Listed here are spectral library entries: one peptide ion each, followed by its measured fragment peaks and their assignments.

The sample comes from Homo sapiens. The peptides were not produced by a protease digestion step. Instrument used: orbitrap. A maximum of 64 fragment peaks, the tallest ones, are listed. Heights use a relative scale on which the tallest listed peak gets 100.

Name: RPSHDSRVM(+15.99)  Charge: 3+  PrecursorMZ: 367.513
84.0793  24 | 86.0969  13 | 110.0713  90 "imm. H"
111.0555  7 | 112.0869  7 "imm. R-NH3" | 113.5866  4
117.0912  5 | 129.1022  38 | 136.0758  25
145.9849  4 | 154.0871  3 | 166.0531  5 "y(1)"
179.0925  4 | 190.1435  4 | 194.1281  3
197.1020  7 | 201.1117  4 | 216.6269  8
217.1189  11 | 217.8709  15 | 230.6241  4 "b(4)-H2O 2+"
235.1439  33 | 239.6300  22 "b(4) 2+" | 243.1737  9
253.0932  4 | 254.1602  36 "b(2)" | 257.1889  4
261.1508  4 | 263.1386  6 | 273.9093  22
279.1906  4 | 279.4763  3 | 313.1983  8 "a(3)"
318.5002  5 | 323.1815  18 "b(3)-H2O" | 340.5098  8
341.1917  38 "b(3)" | 342.1415  4 | 344.7119  13
344.9610  12 | 348.6740  6 "y(6)-CH4SO 2+" | 359.1669  3 "int DSR"
380.6721  5 "y(6) 2+" | 385.2271  3 | 385.8370  19
410.1938  7 "b(7)-NH3 2+" | 430.2420  4 | 444.2572  35 "y(4)-CH4SO"
450.2567  100 "a(4)" | 458.2292  4 | 478.2491  11 "b(4)"
490.2340  4 | 493.8091  3 | 508.2582  31 "y(4)"
559.2844  55 "y(5)-CH4SO" | 593.2743  9 "b(5)" | 605.2657  10 "y(5)-H2O"
623.2844  43 "y(5)" | 697.3344  3 | 836.4120  14 "b(7)"
907.4852  48 | 987.5526  23 | 1036.5243  51
1100.5234  68 "prec"
Match confidence: 0.99

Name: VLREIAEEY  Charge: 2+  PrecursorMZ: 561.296
84.0447  12 "imm. E-H2O" | 86.0970  20 "imm. L/I" | 102.0554  30 "imm. E"
104.7375  1 | 112.0866  1 "imm. R-NH3" | 119.0493  2
123.0443  1 | 129.0647  1 | 129.1021  2
130.0494  2 | 136.0756  45 "imm. Y" | 147.0444  1
149.3760  1 | 165.0545  39 | 173.0921  4 "int AE-CO"
173.1282  1 | 182.0810  75 "y(1)" | 185.1645  7 "a(2)"
201.0867  9 "int AE" | 213.1594  1 "b(2)" | 218.5578  6
231.0972  2 "int EE-CO" | 241.0809  7 "int EE-H2O" | 247.1076  21
259.0916  5 "int EE" | 292.1998  3 | 293.1128  48 "y(2)-H2O"
311.1231  1 "y(2)" | 327.7180  1 | 330.1279  6 "int AEE"
369.2597  6 "b(3)" | 404.1446  2 | 419.7634  1
470.3087  2 "a(4)" | 498.3022  13 "b(4)" | 583.3892  13 "a(5)"
584.7069  2 | 610.4012  2 | 611.3865  19 "b(5)"
627.3453  1 | 654.4293  12 "a(6)" | 682.4233  45 "b(6)"
728.3555  2 | 756.8905  2 | 783.4683  34 "a(7)"
811.4663  100 "b(7)" | 827.4099  2 | 841.4392  3
909.4321  4 "y(7)" | 912.5114  28 "a(8)" | 940.5128  72 "b(8)"
1022.5211  2 "y(8)"
Match confidence: 0.99